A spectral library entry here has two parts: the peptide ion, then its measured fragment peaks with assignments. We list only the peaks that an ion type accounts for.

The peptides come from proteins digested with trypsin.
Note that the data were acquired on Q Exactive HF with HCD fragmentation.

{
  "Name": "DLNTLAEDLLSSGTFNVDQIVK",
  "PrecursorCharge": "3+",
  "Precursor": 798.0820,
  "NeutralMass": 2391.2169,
  "mz_array": [188.102,198.087,201.123,216.098,229.118,244.091,245.074,246.181,262.117,311.170,316.114,329.182,342.202,343.161,357.176,359.266,426.196,429.196,444.204,470.297,487.322,539.282,602.349,701.416,739.350,815.463,962.519,968.455,1063.559,1120.589,1207.614,1276.636,1294.652],
  "intensity_array": [8,23,100,24,25,21,10,18,7,7,38,11,6,20,11,7,26,14,18,11,17,10,26,10,9,29,18,9,9,15,16,14,19],
  "annotation": ["internal-NT-CO","internal-NT-H2O","a2","internal-NT","b2","internal-DQ","internal-ED","y2","internal-FN","internal-LNT-H2O","internal-AED","internal-LNT","y6-H2O++","b3","internal-DQI","y3","b4-H2O","internal-LAED","b4","y4-NH3","y4","b5-H2O","y5","y6","b7-H2O","y7","y8","b9-NH3","y9","y10","y11","y12-H2O","y12"]
}
Confidence: 0.99